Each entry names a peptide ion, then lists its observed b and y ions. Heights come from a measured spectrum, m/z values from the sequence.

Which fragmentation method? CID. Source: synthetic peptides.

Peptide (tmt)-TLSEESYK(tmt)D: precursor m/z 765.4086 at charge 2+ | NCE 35
1) 331.2179	10% <b1>
2) 444.3019	11% <b2>
3) 491.3027	9% <y2>
4) 531.3340	9% <b3>
5) 543.7613	3% <y7 2+>
6) 600.3033	2% <y8 2+>
7) 654.3660	9% <y3>
8) 660.3766	20% <b4>
9) 698.8898	100% <b8 2+>
10) 741.3980	27% <y4>
11) 789.4192	18% <b5>
12) 870.4406	18% <y5>
13) 876.4512	8% <b6>
14) 999.4832	9% <y6>
15) 1039.5145	5% <b7>
16) 1086.5153	24% <y7>
17) 1199.5994	13% <y8>

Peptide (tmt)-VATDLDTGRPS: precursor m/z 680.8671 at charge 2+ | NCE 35
1) 203.1026	2% <y2>
2) 316.6536	1% <y6 2+>
3) 329.2386	12% <b1>
4) 400.2757	7% <b2>
5) 416.2252	1% <y4>
6) 430.7090	2% <y8 2+>
7) 501.3234	4% <b3>
8) 517.2729	100% <y5>
9) 579.8195	51% <b9 2+>
10) 616.3503	62% <b4>
11) 628.3458	8% <b10 2+>
12) 632.2998	3% <y6>
13) 729.4344	7% <b5>
14) 745.3839	43% <y7>
15) 844.4614	94% <b6>
16) 860.4108	3% <y8>
17) 945.5090	3% <b7>
18) 961.4585	6% <y9>
19) 1002.5305	3% <b8>
20) 1032.4956	17% <y10>

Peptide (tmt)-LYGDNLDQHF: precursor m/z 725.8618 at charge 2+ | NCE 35
1) 303.1452	10% <y2>
2) 343.2543	3% <b1>
3) 431.2037	6% <y3>
4) 473.2067	1% <y8 2+>
5) 506.3176	3% <b2>
6) 546.2307	3% <y4>
7) 563.3391	1% <b3>
8) 643.3223	100% <b9 2+>
9) 659.3148	2% <y5>
10) 678.3660	24% <b4>
11) 773.3577	15% <y6>
12) 792.4089	6% <b5>
13) 905.4930	8% <b6>
14) 945.4061	2% <y8>
15) 1020.5200	60% <b7>
16) 1108.4694	5% <y9>
17) 1148.5785	54% <b8>

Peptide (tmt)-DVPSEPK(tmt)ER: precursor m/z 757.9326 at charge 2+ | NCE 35
1) 345.1971	38% <b1>
2) 379.7397	5% <y4 2+>
3) 444.2656	25% <b2>
4) 487.7770	2% <y6 2+>
5) 536.3034	13% <y7 2+>
6) 541.3184	3% <b3>
7) 585.8376	100% <y8 2+>
8) 606.3555	2% <b7 2+>
9) 628.3503	5% <b4>
10) 661.4194	2% <y3>
11) 670.8768	10% <b8 2+>
12) 887.5148	2% <y5>
13) 974.5468	3% <y6>
14) 1071.5996	50% <y7>
15) 1170.6680	16% <y8>
16) 1340.7462	7% <b8>

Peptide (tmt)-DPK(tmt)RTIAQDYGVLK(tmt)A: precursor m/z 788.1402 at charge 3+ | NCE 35
1) 345.1971	19% <b1>
2) 447.3128	8% <y2>
3) 560.3969	12% <y3>
4) 561.8215	4% <y8 2+>
5) 585.3740	4% <b6 2+>
6) 620.8925	8% <b7 2+>
7) 659.4653	8% <y4>
8) 684.9218	8% <b8 2+>
9) 716.4868	15% <y5>
10) 742.4353	100% <b9 2+>
11) 823.9670	8% <b10 2+>
12) 852.4777	4% <b11 2+>
13) 879.5501	69% <y6>
14) 902.0119	12% <b12 2+>
15) 958.5539	8% <b13 2+>
16) 994.5771	8% <y7>
17) 1009.6118	81% <y14 2+>
18) 1193.6727	4% <y9>

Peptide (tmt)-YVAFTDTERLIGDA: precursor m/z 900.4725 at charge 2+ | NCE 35
1) 393.2336	6% <b1>
2) 492.3019	7% <b2>
3) 563.3391	6% <b3>
4) 619.3066	1% <y11 2+>
5) 644.3726	5% <y6>
6) 654.8251	2% <y12 2+>
7) 656.8404	7% <b9 2+>
8) 710.4075	6% <b4>
9) 713.3824	8% <b10 2+>
10) 769.9244	8% <b11 2+>
11) 773.4152	2% <y7>
12) 798.4352	8% <b12 2+>
13) 811.4551	17% <b5>
14) 855.9487	100% <b13 2+>
15) 874.4629	18% <y8>
16) 926.4821	18% <b6>
17) 989.4898	2% <y9>
18) 1027.5298	2% <b7>
19) 1090.5375	3% <y10>
20) 1156.5724	4% <b8>
21) 1237.6060	4% <y11>
22) 1308.6431	7% <y12>
23) 1407.7114	6% <y13>

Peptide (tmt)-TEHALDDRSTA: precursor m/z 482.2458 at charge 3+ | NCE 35
1) 299.1633	100% <b3 2+>
2) 331.2179	2% <b1>
3) 334.6819	58% <b4 2+>
4) 389.1905	3% <y7 2+>
5) 391.2239	15% <b5 2+>
6) 424.7090	7% <y8 2+>
7) 434.2358	7% <y4>
8) 448.7374	17% <b6 2+>
9) 460.2605	46% <b2>
10) 493.2385	3% <y9 2+>
11) 506.2509	5% <b7 2+>
12) 549.2627	17% <y5>
13) 584.3014	1% <b8 2+>
14) 597.3194	24% <b3>
15) 627.8174	4% <b9 2+>
16) 664.2897	50% <y6>
17) 668.3565	6% <b4>
18) 678.3412	6% <b10 2+>
19) 777.3737	41% <y7>
20) 848.4108	19% <y8>

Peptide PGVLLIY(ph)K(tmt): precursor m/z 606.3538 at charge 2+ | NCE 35
1) 254.1499	54% <b3>
2) 367.2340	75% <b4>
3) 376.2757	33% <y1>
4) 423.2404	5% <y4 2+>
5) 480.3181	88% <b5>
6) 529.3167	2% <y6 2+>
7) 557.8274	12% <y7 2+>
8) 593.4021	36% <b6>
9) 619.3054	100% <y2>
10) 732.3895	96% <y3>
11) 836.4318	6% <b7>
12) 845.4735	78% <y4>
13) 958.5576	15% <y5>
14) 1057.6260	5% <y6>

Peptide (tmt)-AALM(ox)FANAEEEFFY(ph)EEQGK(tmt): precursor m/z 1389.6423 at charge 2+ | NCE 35
1) 433.2972	24% <y2>
2) 485.3285	35% <b3>
3) 561.3558	19% <y3>
4) 632.3639	28% <b4>
5) 690.3984	30% <y4>
6) 743.3287	3% <y9 2+>
7) 779.4323	27% <b5>
8) 819.4410	30% <y5>
9) 850.4694	31% <b6>
10) 872.3713	3% <y11 2+>
11) 907.8898	2% <y12 2+>
12) 964.5123	43% <b7>
13) 1000.4298	7% <y14 2+>
14) 1035.5494	40% <b8>
15) 1062.4706	54% <y6>
16) 1073.9640	6% <y15 2+>
17) 1147.4817	15% <y16 2+>
18) 1164.5920	49% <b9>
19) 1204.0238	8% <y17 2+>
20) 1209.5391	48% <y7>
21) 1239.5424	7% <y18 2+>
22) 1293.6346	49% <b10>
23) 1356.6074	100% <y8>
24) 1422.6772	41% <b11>
25) 1485.6500	18% <y9>
26) 1569.7456	30% <b12>
27) 1614.6926	22% <y10>
28) 1716.8141	30% <b13>
29) 1743.7352	15% <y11>
30) 1814.7723	44% <y12>
31) 1928.8153	41% <y13>
32) 1959.8438	11% <b14>
33) 1999.8524	21% <y14>

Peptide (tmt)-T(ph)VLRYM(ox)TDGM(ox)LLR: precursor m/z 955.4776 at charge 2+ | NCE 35
1) 401.2871	2% <y3>
2) 411.1842	5% <b1>
3) 510.2526	2% <b2>
4) 548.3225	5% <y4>
5) 605.3439	100% <y5>
6) 623.3367	4% <b3>
7) 681.8199	6% <b9 2+>
8) 700.8549	2% <y11 2+>
9) 720.3709	5% <y6>
10) 750.3891	21% <y12 2+>
11) 755.3376	2% <b10 2+>
12) 779.4378	10% <b4>
13) 811.8797	4% <b11 2+>
14) 821.4186	10% <y7>
15) 868.4217	4% <b12 2+>
16) 942.5012	3% <b5>
17) 968.4540	2% <y8>
18) 1089.5365	4% <b6>
19) 1131.5173	8% <y9>
20) 1190.5842	2% <b7>
21) 1287.6184	5% <y10>
22) 1305.6112	53% <b8>
23) 1400.7025	2% <y11>
24) 1499.7709	2% <y12>
25) 1622.7521	3% <b11>
26) 1735.8362	3% <b12>